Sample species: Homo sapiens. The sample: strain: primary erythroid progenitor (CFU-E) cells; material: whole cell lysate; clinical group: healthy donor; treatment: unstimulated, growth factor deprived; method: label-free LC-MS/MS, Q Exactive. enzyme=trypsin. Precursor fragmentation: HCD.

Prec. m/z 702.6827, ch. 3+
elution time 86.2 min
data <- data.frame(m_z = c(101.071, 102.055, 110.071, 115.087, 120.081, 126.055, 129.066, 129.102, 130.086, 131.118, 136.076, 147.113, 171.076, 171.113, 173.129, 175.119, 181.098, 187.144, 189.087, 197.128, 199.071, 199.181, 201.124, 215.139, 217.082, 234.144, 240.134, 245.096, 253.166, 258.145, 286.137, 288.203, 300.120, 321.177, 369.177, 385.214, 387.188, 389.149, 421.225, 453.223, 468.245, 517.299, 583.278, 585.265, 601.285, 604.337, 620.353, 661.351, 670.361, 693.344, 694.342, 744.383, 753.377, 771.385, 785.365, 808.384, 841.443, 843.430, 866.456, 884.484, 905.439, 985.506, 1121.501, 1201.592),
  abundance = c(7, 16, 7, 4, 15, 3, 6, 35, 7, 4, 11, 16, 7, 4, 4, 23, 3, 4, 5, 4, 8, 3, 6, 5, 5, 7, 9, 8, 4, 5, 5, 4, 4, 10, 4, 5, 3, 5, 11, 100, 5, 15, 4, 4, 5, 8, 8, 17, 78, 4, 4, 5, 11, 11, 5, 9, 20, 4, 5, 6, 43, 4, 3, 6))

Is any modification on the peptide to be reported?
Yes. To be listed: oxidation on M13.

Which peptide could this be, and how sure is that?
{"EKEVDGLLTSEPM[+15.9949]GSPVSSK": "firm"}

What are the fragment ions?
m/z 147.113: y1 +K
m/z 234.144: y2 +S
m/z 321.177: y3 +S
m/z 517.299: y5 +PV
m/z 604.337: y6 +S
m/z 661.351: y7 +G
m/z 808.384: y8 +M[+15.9949]
m/z 905.439: y9 +P
m/z 453.223: y9 2+
m/z 1121.501: y11 +SE
m/z 753.377: y15 2+
m/z 258.145: b2 +EK
m/z 387.188: b3 +E
m/z 601.285: b5 +VD
m/z 771.385: b7 +GL
m/z 884.484: b8 +L
m/z 985.506: b9 +T
m/z 1201.592: b11 +SE
m/z 129.102: y1-H2O
m/z 130.086: y1-NH3
m/z 841.443: y9-CH4SO
m/z 421.225: y9-CH4SO 2+
m/z 744.383: y15-H2O 2+
m/z 240.134: b2-H2O
m/z 369.177: b3-H2O
m/z 468.245: b4-H2O
m/z 583.278: b5-H2O
m/z 866.456: b8-H2O
m/z 102.055: a1
m/z 171.076: TS-H2O internal
m/z 171.113: GL internal
m/z 187.144: LT-CO internal
m/z 189.087: TS internal
m/z 197.128: PV internal
m/z 199.071: SE-H2O internal
m/z 215.139: LT internal
m/z 217.082: SE internal
m/z 245.096: PM[+15.9949] internal
m/z 286.137: DGL internal
m/z 389.149: PM[+15.9949]GS internal
m/z 585.265: PM[+15.9949]GSPV internal

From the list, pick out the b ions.
b2, b3, b5, b7, b8, b9 and b11.